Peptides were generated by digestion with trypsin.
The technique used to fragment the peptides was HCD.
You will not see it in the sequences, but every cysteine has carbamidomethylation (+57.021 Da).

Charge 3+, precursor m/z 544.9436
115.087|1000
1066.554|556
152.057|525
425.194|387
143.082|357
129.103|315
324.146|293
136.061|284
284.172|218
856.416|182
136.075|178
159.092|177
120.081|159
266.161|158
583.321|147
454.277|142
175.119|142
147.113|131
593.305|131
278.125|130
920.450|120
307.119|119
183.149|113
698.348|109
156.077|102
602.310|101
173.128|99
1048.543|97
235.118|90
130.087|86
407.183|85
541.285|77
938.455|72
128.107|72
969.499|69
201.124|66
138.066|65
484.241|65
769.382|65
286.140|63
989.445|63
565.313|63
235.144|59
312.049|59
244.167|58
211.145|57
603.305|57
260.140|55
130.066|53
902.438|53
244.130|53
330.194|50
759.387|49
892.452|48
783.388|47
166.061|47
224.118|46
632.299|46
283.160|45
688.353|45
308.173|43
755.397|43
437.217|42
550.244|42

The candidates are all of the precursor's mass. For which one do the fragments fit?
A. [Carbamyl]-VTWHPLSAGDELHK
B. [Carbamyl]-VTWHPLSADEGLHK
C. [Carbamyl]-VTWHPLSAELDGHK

(B)

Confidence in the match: 0.99
Peak identities: 115.09 a1, 1066.55 y10, 425.19 TWH internal, 143.08 b1, 129.10 y1-H2O, 324.15 WH internal, 284.17 y2, 856.42 y8, 159.09 imm. W, 266.16 y2-H2O, 583.32 y5, 454.28 y4, 147.11 y1, 593.31 y11-H2O^2+, 183.15 PL-CO internal, 698.35 y6, 602.31 y11^2+, 173.13 LS-CO internal, 1048.54 y10-H2O, 235.12 HP internal, 130.09 y1-NH3, 407.18 TWH-H2O internal, 969.50 y9, 201.12 LS internal, 484.24 PLSAD internal, 769.38 y7, 565.31 y5-H2O, 211.15 PL internal, 244.13 b2, 283.16 y5-H2O^2+, 308.17 GLH internal, 437.22 EGLH internal